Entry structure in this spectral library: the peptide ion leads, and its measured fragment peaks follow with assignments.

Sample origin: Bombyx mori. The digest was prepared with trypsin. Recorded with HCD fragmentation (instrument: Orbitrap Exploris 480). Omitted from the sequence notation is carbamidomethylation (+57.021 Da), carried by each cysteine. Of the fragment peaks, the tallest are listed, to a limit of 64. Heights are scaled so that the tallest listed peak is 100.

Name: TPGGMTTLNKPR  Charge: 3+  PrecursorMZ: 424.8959
136.076	46.5
147.113	33.6
153.103	7.8
155.082	14.2 [internal-PG]
171.113	39.5 [a2]
173.129	58.5
175.120	36.6 [y1]
177.067	8.7
185.093	8.1
185.165	7.6
187.145	6.4
191.118	28.9
199.108	14.5 [b2]
201.123	10.2
212.103	18.5 [internal-PGG]
212.140	8.3
219.113	7.9
226.120	11.6
246.091	7.6 [internal-GGM]
255.145	22.7 [y2-NH3]
257.660	9.9 [y4^2]
258.144	9.5
267.146	10.4
272.172	59.4 [y2]
276.156	6.2
314.202	9.2 [y5^2]
315.152	8.8
343.149	14.1
343.208	17.7
347.140	6.0 [internal-GGMT]
364.723	9.5 [y6^2]
387.190	8.2
391.216	15.2 [y11^3]
400.268	28.5 [y3]
407.210	8.5
409.153	7.4
415.252	14.4 [y7^2]
415.749	7.4
444.193	9.9 [b5]
458.240	13.5
497.285	20.0 [y4-NH3]
509.214	7.5
509.284	6.6 [y9^2]
509.781	7.7 [y9^2 iso1]
514.311	100.0 [y4]
525.279	7.0
527.229	19.9 [b6-H2O]
529.281	11.2 [y10-NH3^2]
537.791	32.7 [y10^2]
545.241	10.4 [b6]
568.262	6.9
586.321	9.6 [y11^2]
610.368	7.1 [y5-NH3]
627.395	49.9 [y5]
628.274	6.7 [b7-H2O]
630.283	36.5
636.345	7.9
647.349	15.4
648.350	39.7
674.385	6.8
701.322	21.2
728.443	41.7 [y6]
829.489	43.4 [y7]
1074.573	14.0 [y10]
Assignment confidence: 0.99

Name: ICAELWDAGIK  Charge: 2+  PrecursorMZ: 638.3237
133.043	29.5 [immonium C(cam)]
136.076	29.1
141.066	7.3
141.103	9.5
147.113	37.6 [y1]
157.134	20.3
159.092	20.9 [immonium W]
175.119	18.5
180.077	8.9
183.113	20.9
197.129	5.1
201.087	8.0 [internal-AE]
204.081	30.3 [internal-CA-CO]
208.072	14.2
215.140	6.5
225.099	9.1
230.077	6.1
232.076	25.6 [internal-CA]
244.092	4.2 [internal-DAG]
246.128	27.3 [a2]
254.150	20.7
257.096	22.8
260.197	8.1 [y2]
274.123	56.2 [b2]
277.092	4.1
314.172	8.3 [internal-AEL]
315.208	5.4
317.219	25.0 [y3]
322.188	5.2
340.108	14.8
345.158	13.2 [b3]
351.140	6.0
357.178	4.5 [internal-DAGI]
361.118	35.1 [internal-CAE]
368.103	14.8
388.256	57.5 [y4]
415.197	7.7 [internal-LWD]
430.172	4.9 [internal-WDAG]
446.208	6.3 [a4]
474.202	18.0 [b4]
500.228	9.2
503.284	34.7 [y5]
504.293	5.8
515.263	5.4
543.258	8.1
557.258	4.5
572.779	4.1 [y10-H2O^2]
602.304	4.3
613.372	6.1
615.277	6.4
672.306	5.7
686.303	5.8
689.364	54.7 [y6]
728.377	4.3
729.371	5.1
739.487	11.4
743.338	9.2
802.448	45.6 [y7]
876.445	5.2
907.575	34.4
913.483	8.9 [y8-H2O]
931.491	44.3 [y8]
1002.528	100.0 [y9]
1162.558	36.1 [y10]
Assignment confidence: 0.99